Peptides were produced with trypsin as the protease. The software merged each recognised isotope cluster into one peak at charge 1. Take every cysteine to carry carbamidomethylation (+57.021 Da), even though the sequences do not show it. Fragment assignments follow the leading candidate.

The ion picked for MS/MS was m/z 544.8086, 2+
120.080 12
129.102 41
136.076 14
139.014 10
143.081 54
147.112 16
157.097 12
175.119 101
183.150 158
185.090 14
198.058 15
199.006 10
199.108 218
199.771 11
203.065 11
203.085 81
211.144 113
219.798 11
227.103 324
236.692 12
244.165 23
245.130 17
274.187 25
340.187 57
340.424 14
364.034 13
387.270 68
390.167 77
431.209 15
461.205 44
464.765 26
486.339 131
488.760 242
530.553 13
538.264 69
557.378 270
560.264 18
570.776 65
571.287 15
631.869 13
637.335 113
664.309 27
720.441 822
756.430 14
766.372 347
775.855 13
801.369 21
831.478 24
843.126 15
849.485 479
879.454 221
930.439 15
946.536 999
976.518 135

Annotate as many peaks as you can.
175.119 = y1 +R, 274.187 = y2 +V, 387.270 = y3 +L, 486.339 = y4 +V, 557.378 = y5 +A, 720.441 = y6 +Y, 849.485 = y7 +E, 946.536 = y8 +P, 143.081 = b2 +AA, 831.478 = y7-H2O, 464.765 = y8-H2O^2+, 199.108 = internal-PE-CO, 227.103 = internal-PE, 390.167 = internal-PEY, 461.205 = internal-APEY, 136.076 = imm. Y

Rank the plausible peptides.
* AAPEYAVLVR, near certain, 99%

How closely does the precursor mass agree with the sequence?
0.0 ppm, based on a calculated m/z of 544.8086.

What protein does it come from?
Methyltransferase-like protein 17, mitochondrial (LOC113492307, A0A7E5VBA2, Trichoplusia ni), residues 163 to 172.

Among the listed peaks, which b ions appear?
b2.

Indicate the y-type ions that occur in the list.
y1, y2, y3, y4, y5, y6, y7 and y8.